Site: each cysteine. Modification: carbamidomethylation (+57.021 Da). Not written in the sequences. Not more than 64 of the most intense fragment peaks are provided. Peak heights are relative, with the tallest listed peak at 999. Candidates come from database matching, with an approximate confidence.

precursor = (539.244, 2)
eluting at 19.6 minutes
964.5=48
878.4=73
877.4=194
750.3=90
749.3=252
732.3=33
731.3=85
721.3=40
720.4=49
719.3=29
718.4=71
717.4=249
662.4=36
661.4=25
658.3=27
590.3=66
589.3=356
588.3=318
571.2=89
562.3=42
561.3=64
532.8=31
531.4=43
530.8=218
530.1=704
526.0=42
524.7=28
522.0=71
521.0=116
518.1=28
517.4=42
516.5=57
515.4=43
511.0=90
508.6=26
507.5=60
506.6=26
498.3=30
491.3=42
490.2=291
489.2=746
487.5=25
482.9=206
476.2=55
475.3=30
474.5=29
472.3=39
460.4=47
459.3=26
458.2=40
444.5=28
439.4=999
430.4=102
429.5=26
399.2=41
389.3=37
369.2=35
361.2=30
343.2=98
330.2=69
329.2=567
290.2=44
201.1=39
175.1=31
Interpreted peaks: y(1) (175.1); b(2) (201.1); y(3) (329.2); b(3)-H2O (343.2); b(3) (361.2); y(7)-H2O^2+ (430.4); y(7)^2+ (439.4); y(8)^2+ (482.9); y(4) (489.2); precursor-H2O^2+ (530.1); a(5) (561.3); b(5)-H2O (571.2); y(5) (588.3); b(5) (589.3); b(5) isotope (590.3); y(6) (717.4); y(6) isotope (718.4); b(6)-H2O (731.3); b(6)-H2O isotope (732.3); b(6) (749.3); b(6) isotope (750.3); y(7) (877.4); y(7) isotope (878.4); y(8) (964.5)
Call: LSCEVCPGR
Assignment confidence: confident, 99%
Alternative assignments: none
Modified residues: only the fixed ones
Chemical formula: C42H72N14O15S2
Precursor neutral mass: 1076.473 Da
Order not shown by the fragments: P7-G8

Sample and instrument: Experimental condition: run type: standard; material: synthetic tryptic peptide pool. The measurements used Orbitrap Fusion ETD as the mass spectrometer and CID for fragmentation. MS2 resolution: low (0.5 m/z tolerance). Source: synthetic peptides.